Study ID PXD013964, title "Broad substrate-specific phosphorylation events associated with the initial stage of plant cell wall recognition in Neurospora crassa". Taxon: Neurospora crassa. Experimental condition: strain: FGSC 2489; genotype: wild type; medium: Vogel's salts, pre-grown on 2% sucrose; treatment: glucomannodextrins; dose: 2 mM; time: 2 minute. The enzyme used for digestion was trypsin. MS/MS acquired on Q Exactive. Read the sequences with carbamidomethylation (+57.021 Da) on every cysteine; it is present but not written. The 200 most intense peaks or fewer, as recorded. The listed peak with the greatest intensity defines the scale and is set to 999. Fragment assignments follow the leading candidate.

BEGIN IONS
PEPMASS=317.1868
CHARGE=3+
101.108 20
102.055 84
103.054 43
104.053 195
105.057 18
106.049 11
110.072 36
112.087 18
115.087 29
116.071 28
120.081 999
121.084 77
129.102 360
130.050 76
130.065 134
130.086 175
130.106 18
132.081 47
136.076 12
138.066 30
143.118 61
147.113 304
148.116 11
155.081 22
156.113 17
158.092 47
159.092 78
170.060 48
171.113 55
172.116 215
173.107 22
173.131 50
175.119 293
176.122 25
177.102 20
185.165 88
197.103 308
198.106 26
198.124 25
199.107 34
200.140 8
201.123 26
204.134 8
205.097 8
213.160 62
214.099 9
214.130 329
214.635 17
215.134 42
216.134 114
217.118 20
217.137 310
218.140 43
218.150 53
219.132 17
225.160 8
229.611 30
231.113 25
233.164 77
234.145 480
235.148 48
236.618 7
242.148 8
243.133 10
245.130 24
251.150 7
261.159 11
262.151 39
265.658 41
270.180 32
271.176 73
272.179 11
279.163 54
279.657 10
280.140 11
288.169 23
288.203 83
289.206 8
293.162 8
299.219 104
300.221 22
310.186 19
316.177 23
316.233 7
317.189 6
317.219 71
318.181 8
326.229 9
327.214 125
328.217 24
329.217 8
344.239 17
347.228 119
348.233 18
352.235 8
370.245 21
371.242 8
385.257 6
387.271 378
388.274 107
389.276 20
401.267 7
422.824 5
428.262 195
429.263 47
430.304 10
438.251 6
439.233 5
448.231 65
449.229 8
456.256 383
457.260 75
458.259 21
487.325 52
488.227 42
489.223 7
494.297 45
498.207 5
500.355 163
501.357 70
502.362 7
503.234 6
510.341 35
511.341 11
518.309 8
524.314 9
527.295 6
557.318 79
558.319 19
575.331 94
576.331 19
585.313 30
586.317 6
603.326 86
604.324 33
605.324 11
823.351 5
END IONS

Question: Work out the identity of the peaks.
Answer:
| m/z | ion |
|---|---|
| 147.113 | y1 +K |
| 234.145 | y2 +S |
| 347.228 | y3 +I |
| 494.297 | y4 +F |
| 214.130 | b2 +GR |
| 327.214 | b3 +L |
| 456.256 | b4 +E |
| 603.326 | b5 +F |
| 129.102 | y1-H2O |
| 130.086 | y1-NH3 |
| 216.134 | y2-H2O |
| 217.118 | y2-NH3 |
| 329.217 | y3-H2O |
| 197.103 | b2-NH3 |
| 310.186 | b3-NH3 |
| 438.251 | b4-H2O |
| 439.233 | b4-NH3 |
| 585.313 | b5-H2O |
| 293.162 | b5-H2O^2 |
| 299.219 | a3 |
| 428.262 | a4 |
| 575.331 | a5 |
| 317.189 | precursor^3 |
| 201.123 | internal IS |
| 233.164 | internal FI-CO |
| 243.133 | internal LE |
| 261.159 | internal FI |
| 101.108 | imm(K) |
| 102.055 | imm(E) |
| 112.087 | imm(R-NH3) |
| 120.081 | imm(F) |
| 121.084 | imm(F) iso1 |
| 148.116 | y1 iso1 |
| 198.106 | b2-NH3 iso1 |
| 215.134 | b2 iso1 |
| 235.148 | y2 iso1 |
| 300.221 | a3 iso1 |
| 328.217 | b3 iso1 |
| 348.233 | y3 iso1 |
| 429.263 | a4 iso1 |
| 457.260 | b4 iso1 |
| 458.259 | b4 iso2 |
| 576.331 | a5 iso1 |
| 586.317 | b5-H2O iso1 |
| 604.324 | b5 iso1 |
| 605.324 | b5 iso2 |

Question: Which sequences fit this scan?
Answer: GRLEFISK [0.99]

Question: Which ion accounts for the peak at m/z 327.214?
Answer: At m/z 327.214 the ion is b3, which denotes the first 3 residues (GRL), charge 1+.

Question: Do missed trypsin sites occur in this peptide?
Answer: Count: 1. Location: after R2.